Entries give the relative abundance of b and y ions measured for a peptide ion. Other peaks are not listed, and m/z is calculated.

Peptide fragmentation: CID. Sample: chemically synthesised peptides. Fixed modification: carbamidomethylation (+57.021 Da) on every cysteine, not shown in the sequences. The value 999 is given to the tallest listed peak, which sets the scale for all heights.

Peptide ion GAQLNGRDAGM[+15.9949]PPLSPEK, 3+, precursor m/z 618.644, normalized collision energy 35
187.108 ... 10 <y3^2>
230.624 ... 10 <y4^2>
257.124 ... 90 <b3>
276.155 ... 20 <y2>
335.692 ... 30 <y6^2>
370.208 ... 70 <b4>
373.208 ... 50 <y3>
384.219 ... 659 <y7^2>
442.223 ... 50 <b9^2>
457.736 ... 90 <y8^2>
460.240 ... 70 <y4>
470.733 ... 60 <b10^2>
484.251 ... 90 <b5>
486.247 ... 60 <y9^2>
521.766 ... 60 <y10^2>
541.273 ... 30 <b6>
544.251 ... 809 <b11^2>
573.324 ... 70 <y5>
579.279 ... 30 <y11^2>
592.777 ... 140 <b12^2>
641.304 ... 10 <b13^2>
657.330 ... 50 <y12^2>
670.377 ... 110 <y6>
685.840 ... 410 <y13^2>
697.846 ... 100 <b14^2>
741.362 ... 90 <b15^2>
742.862 ... 769 <y14^2>
767.430 ... 999 <y7>
789.888 ... 20 <b16^2>
799.404 ... 659 <y15^2>
812.401 ... 60 <b8>
854.410 ... 60 <b17^2>
863.433 ... 130 <y16^2>
883.438 ... 60 <b9>
914.465 ... 40 <y8>
940.460 ... 70 <b10>
971.487 ... 50 <y9>
1087.495 ... 170 <b11>

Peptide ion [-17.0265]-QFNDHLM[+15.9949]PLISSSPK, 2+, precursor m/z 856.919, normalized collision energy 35
244.166 ... 30 <y2>
331.198 ... 30 <y3>
366.219 ... 10 <y7^2>
373.151 ... 10 <b3>
418.230 ... 40 <y4>
443.182 ... 10 <b7^2>
488.178 ... 20 <b4>
505.262 ... 310 <y5>
548.250 ... 10 <b9^2>
604.792 ... 30 <b10^2>
613.334 ... 160 <y11^2>
618.346 ... 120 <y6>
625.237 ... 470 <b5>
648.308 ... 20 <b11^2>
670.848 ... 70 <y12^2>
727.869 ... 40 <y13^2>
731.430 ... 20 <y7>
738.321 ... 460 <b6>
783.867 ... 50 <b14^2>
801.403 ... 40 <y14^2>
828.483 ... 999 <y8>
885.356 ... 569 <b7>
975.518 ... 370 <y9>
982.409 ... 10 <b8>
1088.602 ... 220 <y10>
1095.493 ... 90 <b9>
1208.577 ... 230 <b10>
1225.661 ... 30 <y11>
1295.609 ... 20 <b11>
1382.641 ... 10 <b12>
1469.673 ... 60 <b13>

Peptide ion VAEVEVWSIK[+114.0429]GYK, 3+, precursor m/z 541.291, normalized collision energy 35
171.113 ... 50 <b2>
300.155 ... 30 <b3>
310.176 ... 10 <y2>
361.713 ... 10 <y5^2>
367.198 ... 80 <y3>
399.224 ... 10 <b4>
405.229 ... 40 <y6^2>
498.269 ... 70 <y7^2>
528.266 ... 20 <b5>
609.336 ... 60 <y4>
612.325 ... 30 <y9^2>
627.335 ... 30 <b6>
628.338 ... 20 <b10^2>
656.848 ... 30 <b11^2>
661.859 ... 170 <y10^2>
722.420 ... 20 <y5>
726.380 ... 999 <y11^2>
738.380 ... 10 <b12^2>
761.899 ... 460 <y12^2>
809.452 ... 60 <y6>
813.414 ... 20 <b7>
995.531 ... 40 <y7>

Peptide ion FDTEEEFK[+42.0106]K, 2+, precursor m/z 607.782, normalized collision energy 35
263.103 ... 360 <b2>
317.218 ... 270 <y2>
364.150 ... 150 <b3>
464.287 ... 500 <y3>
476.735 ... 380 <y7^2>
493.193 ... 160 <b4>
534.730 ... 100 <b8^2>
593.329 ... 500 <y4>
622.235 ... 120 <b5>
722.372 ... 749 <y5>
751.278 ... 210 <b6>
851.415 ... 390 <y6>
898.346 ... 160 <b7>
952.462 ... 999 <y7>
1067.489 ... 190 <y8>
1068.452 ... 420 <b8>

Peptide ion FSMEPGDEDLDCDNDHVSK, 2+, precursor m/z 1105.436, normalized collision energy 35
470.272 ... 50 <y4>
495.191 ... 40 <b4>
585.299 ... 20 <y5>
699.342 ... 80 <y6>
723.794 ... 20 <y12^2>
764.292 ... 50 <b7>
781.307 ... 10 <y13^2>
809.818 ... 20 <y14^2>
814.369 ... 30 <y7>
858.344 ... 999 <y15^2>
893.335 ... 20 <b8>
922.866 ... 50 <y16^2>
939.333 ... 10 <b16^2>
974.400 ... 230 <y8>
988.386 ... 100 <y17^2>
1008.362 ... 50 <b9>
1032.383 ... 50 <b18^2>
1089.427 ... 120 <y9>
1121.446 ... 20 <b10>
1202.511 ... 160 <y10>
1236.473 ... 80 <b11>
1317.538 ... 90 <y11>
1446.580 ... 120 <y12>
1511.530 ... 40 <b13>
1561.607 ... 20 <y13>
1618.629 ... 20 <y14>
1715.681 ... 300 <y15>
1740.600 ... 20 <b15>
1877.659 ... 10 <b16>
1976.727 ... 30 <b17>

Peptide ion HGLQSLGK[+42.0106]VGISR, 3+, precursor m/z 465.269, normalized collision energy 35
175.119 ... 10 <y1>
262.151 ... 70 <y2>
266.166 ... 50 <y5^2>
318.677 ... 20 <b6^2>
347.188 ... 20 <b7^2>
351.219 ... 20 <y6^2>
375.235 ... 80 <y3>
379.730 ... 60 <y7^2>
432.257 ... 999 <y4>
436.230 ... 50 <b4>
481.775 ... 300 <b9^2>
510.285 ... 160 <b10^2>
523.262 ... 30 <b5>
531.325 ... 190 <y5>
566.827 ... 120 <b11^2>
610.343 ... 30 <b12^2>
636.346 ... 40 <b6>
693.368 ... 10 <b7>
701.430 ... 10 <y6>
758.452 ... 70 <y7>
863.473 ... 80 <b8>

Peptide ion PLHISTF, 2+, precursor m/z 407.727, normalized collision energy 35
166.086 ... 999 <y1>
211.144 ... 110 <b2>
267.134 ... 460 <y2>
274.663 ... 50 <b5^2>
302.658 ... 60 <y5^2>
325.187 ... 220 <b6^2>
348.203 ... 280 <b3>
354.166 ... 160 <y3>
359.200 ... 60 <y6^2>
461.287 ... 509 <b4>
467.250 ... 50 <y4>
548.319 ... 370 <b5>
604.309 ... 40 <y5>
649.367 ... 509 <b6>
717.393 ... 20 <y6>

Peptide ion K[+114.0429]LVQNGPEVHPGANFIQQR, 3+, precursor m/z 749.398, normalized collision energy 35
228.152 ... 20 <b3^2>
303.178 ... 20 <y2>
356.229 ... 220 <b2>
403.219 ... 10 <y6^2>
431.236 ... 70 <y3>
438.738 ... 20 <y7^2>
455.298 ... 470 <b3>
467.249 ... 30 <y8^2>
490.762 ... 30 <b8^2>
515.775 ... 519 <y9^2>
540.296 ... 20 <b9^2>
544.320 ... 70 <y4>
583.356 ... 120 <b4>
584.305 ... 250 <y10^2>
608.825 ... 270 <b10^2>
633.839 ... 480 <y11^2>
657.352 ... 80 <b11^2>
685.862 ... 120 <b12^2>
691.389 ... 90 <y5>
697.399 ... 150 <b5>
698.360 ... 70 <y12^2>
721.381 ... 130 <b13^2>
775.397 ... 360 <y14^2>
778.402 ... 20 <b14^2>
805.432 ... 90 <y6>
832.419 ... 370 <y15^2>
851.473 ... 30 <b7>
851.937 ... 40 <b15^2>
876.469 ... 50 <y7>
896.448 ... 280 <y16^2>
908.479 ... 60 <b16^2>
933.490 ... 130 <y8>
945.982 ... 859 <y17^2>
972.508 ... 50 <b17^2>
980.516 ... 130 <b8>
1002.524 ... 370 <y18^2>
1030.543 ... 999 <y9>
1036.537 ... 30 <b18^2>
1079.584 ... 130 <b9>
1167.602 ... 100 <y10>
1216.643 ... 150 <b10>
1266.670 ... 30 <y11>

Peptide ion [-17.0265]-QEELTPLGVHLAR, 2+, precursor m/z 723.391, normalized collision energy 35
241.082 ... 40 <b2>
246.156 ... 10 <y2>
326.698 ... 40 <y6^2>
359.240 ... 30 <y3>
370.124 ... 120 <b3>
431.767 ... 150 <y8^2>
482.290 ... 60 <y9^2>
483.209 ... 100 <b4>
496.299 ... 200 <y4>
538.832 ... 40 <y10^2>
584.256 ... 390 <b5>
595.367 ... 40 <y5>
603.354 ... 20 <y11^2>
652.389 ... 220 <y6>
765.473 ... 40 <y7>
851.415 ... 10 <b8>
862.526 ... 999 <y8>
963.573 ... 140 <y9>
1087.542 ... 30 <b10>
1200.626 ... 30 <b11>
1271.663 ... 30 <b12>